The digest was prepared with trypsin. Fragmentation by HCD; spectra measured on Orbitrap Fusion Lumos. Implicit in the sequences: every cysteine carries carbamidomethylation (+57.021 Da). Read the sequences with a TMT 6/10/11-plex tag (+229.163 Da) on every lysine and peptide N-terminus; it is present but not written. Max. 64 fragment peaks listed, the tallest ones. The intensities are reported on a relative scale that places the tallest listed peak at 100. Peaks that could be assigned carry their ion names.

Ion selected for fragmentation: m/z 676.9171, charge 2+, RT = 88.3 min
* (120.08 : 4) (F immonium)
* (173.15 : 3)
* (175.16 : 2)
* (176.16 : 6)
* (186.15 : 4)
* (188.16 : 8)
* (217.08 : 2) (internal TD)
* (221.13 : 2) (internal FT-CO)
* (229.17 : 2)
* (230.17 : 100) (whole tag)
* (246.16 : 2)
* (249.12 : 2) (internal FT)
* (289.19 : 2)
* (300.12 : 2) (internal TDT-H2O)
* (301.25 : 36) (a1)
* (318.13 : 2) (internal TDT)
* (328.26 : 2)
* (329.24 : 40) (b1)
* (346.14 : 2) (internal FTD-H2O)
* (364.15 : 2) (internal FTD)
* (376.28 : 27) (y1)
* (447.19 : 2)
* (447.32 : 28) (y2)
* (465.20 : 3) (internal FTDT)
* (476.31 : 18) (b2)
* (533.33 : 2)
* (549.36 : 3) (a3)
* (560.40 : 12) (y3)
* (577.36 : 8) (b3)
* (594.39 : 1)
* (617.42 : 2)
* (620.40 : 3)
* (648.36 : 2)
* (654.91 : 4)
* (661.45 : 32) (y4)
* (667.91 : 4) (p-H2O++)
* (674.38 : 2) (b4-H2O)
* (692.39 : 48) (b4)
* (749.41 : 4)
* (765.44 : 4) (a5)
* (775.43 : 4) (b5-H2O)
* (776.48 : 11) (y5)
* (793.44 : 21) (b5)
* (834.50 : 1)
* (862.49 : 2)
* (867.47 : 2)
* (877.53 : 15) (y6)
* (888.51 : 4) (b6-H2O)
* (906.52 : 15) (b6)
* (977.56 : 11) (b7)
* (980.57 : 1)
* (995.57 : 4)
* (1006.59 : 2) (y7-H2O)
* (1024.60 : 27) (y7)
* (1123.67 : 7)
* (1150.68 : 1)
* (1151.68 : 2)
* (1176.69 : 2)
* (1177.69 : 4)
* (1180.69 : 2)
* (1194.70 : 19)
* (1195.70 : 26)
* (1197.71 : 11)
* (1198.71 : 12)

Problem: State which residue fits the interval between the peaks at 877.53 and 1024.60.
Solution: The difference is 147.07, which corresponds to phenylalanine (F), residue mass 147.07.

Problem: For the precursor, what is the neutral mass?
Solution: From (m/z − 1.00728) × 2 we get 1351.820 Da.

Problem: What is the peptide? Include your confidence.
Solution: VFTDTLAK - confident, 99%

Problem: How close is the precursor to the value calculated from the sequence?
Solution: A theoretical m/z of 676.9131 puts the error at +5.9 ppm.

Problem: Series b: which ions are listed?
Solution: b1, b2, b3, b4, b5, b6 and b7.

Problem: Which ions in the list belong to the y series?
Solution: y1, y2, y3, y4, y5, y6 and y7.